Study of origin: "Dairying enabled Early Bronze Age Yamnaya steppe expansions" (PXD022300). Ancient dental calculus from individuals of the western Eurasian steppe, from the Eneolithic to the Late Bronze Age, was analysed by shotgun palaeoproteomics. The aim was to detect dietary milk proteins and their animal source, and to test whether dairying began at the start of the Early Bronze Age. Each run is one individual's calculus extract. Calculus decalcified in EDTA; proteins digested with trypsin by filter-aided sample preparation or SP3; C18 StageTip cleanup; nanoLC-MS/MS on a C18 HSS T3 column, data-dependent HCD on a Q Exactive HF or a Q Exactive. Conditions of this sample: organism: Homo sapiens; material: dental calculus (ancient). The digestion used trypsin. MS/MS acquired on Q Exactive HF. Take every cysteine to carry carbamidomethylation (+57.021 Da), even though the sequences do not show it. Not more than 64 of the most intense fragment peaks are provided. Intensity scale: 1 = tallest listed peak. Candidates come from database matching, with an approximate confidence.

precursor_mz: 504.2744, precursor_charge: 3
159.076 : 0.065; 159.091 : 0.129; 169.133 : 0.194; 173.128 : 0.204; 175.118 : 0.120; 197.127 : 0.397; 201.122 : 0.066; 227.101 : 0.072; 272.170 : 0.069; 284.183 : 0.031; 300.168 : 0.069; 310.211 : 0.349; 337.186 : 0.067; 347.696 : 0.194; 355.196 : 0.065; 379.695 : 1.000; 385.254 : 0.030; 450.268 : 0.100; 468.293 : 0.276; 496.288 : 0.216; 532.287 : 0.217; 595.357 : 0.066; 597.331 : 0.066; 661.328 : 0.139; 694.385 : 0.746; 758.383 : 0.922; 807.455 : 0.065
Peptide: SAPVIWVPEM[Oxidation]LPR
Probability: 0.99
Elemental formula: C70H111N17O18S; Monoisotopic mass: 1509.8014 Da; Error: -0.0 ppm; Share of listed intensity explained: 94%; Bonds covered: 8 of 12; Residues whose order the peaks leave open: S1-A2, P3-V4, I5-V7
Assigned peaks: y1 at 175.118, y2 at 272.170, y3 at 385.254, y4 at 532.287, y5 at 661.328, y6 at 758.383, y6^2+ at 379.695, b2 at 159.076, b4 at 355.196, y4-64 at 468.293, y5-64 at 597.331, y6-64 at 694.385, y6-64^2+ at 347.696, b4-18 at 337.186, b5-18 at 450.268, internal PV-28 at 169.133, internal PV at 197.127, internal PE at 227.101, internal IW at 300.168, internal PVI at 310.211, internal PVIW at 496.288, internal PVIWV at 595.357, imm. W at 159.091